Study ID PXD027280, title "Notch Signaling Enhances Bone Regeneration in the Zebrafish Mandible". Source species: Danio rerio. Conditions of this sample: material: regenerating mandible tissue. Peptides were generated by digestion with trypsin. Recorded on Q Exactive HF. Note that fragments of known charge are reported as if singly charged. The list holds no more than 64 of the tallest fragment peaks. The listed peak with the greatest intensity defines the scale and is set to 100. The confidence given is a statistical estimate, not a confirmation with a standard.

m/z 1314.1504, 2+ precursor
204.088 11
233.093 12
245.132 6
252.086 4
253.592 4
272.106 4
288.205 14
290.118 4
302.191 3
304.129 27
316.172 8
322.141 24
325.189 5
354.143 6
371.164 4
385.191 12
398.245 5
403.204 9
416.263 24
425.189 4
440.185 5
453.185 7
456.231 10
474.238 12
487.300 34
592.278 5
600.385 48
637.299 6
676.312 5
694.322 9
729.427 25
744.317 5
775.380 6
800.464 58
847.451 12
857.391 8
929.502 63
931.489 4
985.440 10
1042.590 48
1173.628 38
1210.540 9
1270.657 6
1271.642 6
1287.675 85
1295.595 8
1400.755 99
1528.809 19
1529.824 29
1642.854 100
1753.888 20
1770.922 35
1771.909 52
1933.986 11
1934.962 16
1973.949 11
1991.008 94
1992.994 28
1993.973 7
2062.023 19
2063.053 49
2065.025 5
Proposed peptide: YSAMLAGYQNQINMLEAELAQLR
Certainty: firm, 99%
PTMs: none; Calculated mass: 2626.2883 Da; Share of listed intensity explained: 79%; Cleavages seen: 19 of 22; Source protein: Keratin 94 (krt94, Q05AL9); Position in protein: 347-369; Organism: Danio rerio; Neutral mass: 2626.286 Da
Peak identities: b2-H2O (233.093), int. ML (245.132), int. SAM-H2O (272.106), y2 (288.205), int. SAM (290.118), b3-H2O (304.129), int. AML (316.172), b3 (322.141), int. SAML (403.204), y3 (416.263), a4 (425.189), b4 (453.185), y4 (487.300), y5 (600.385), b6 (637.299), b7-H2O (676.312), b7 (694.322), y6 (729.427), y7 (800.464), b8 (857.391), y8 (929.502), b9 (985.440), y9 (1042.590), y10 (1173.628), b11-NH3 (1210.540), y11-NH3 (1270.657), y11 (1287.675), y12 (1400.755), y13 (1528.809), y13 isotope (1529.824), y14 (1642.854), y15-NH3 (1753.888), y15 (1770.922), y16 (1933.986), y17-NH3 (1973.949), y17 (1991.008), y18 (2062.023)